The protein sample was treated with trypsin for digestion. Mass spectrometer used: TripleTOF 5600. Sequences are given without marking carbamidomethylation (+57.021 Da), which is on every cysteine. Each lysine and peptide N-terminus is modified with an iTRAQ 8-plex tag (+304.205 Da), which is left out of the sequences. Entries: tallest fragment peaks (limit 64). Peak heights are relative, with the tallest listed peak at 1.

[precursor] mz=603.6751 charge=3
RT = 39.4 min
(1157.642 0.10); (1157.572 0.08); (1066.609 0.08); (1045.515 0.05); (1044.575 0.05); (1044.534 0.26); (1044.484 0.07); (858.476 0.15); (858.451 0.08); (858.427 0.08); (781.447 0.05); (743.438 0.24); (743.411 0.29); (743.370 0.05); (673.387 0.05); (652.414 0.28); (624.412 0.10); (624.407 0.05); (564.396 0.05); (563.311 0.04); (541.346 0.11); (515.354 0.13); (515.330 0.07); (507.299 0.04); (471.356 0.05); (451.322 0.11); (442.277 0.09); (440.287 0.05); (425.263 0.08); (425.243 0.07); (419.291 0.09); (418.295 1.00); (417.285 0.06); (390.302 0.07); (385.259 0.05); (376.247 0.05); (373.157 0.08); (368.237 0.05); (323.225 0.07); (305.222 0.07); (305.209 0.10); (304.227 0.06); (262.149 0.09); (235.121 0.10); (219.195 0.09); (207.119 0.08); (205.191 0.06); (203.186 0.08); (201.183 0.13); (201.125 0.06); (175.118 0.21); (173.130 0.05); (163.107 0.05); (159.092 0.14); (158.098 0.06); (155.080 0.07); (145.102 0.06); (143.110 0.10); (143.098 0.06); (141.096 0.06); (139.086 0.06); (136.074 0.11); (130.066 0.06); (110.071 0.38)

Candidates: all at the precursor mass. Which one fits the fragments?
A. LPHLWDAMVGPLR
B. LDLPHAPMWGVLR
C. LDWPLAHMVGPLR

A, LPHLWDAMVGPLR. Counting the matched b and y ions gives 11 for A, 3 for B and 5 for C.

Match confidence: 99%
Fragment matches:
- imm. H, 110.071
- int. GP, 155.080
- imm. W, 159.092
- y1, 175.118
- int. PH, 235.121
- y3, 385.259
- a1, 390.302
- b1, 418.295
- y4-NH3, 425.243
- y4, 442.277
- b2, 515.354
- y5, 541.346
- a3, 624.412
- b3, 652.414
- y7, 743.411
- y8, 858.451
- y9, 1044.534
- b6, 1066.609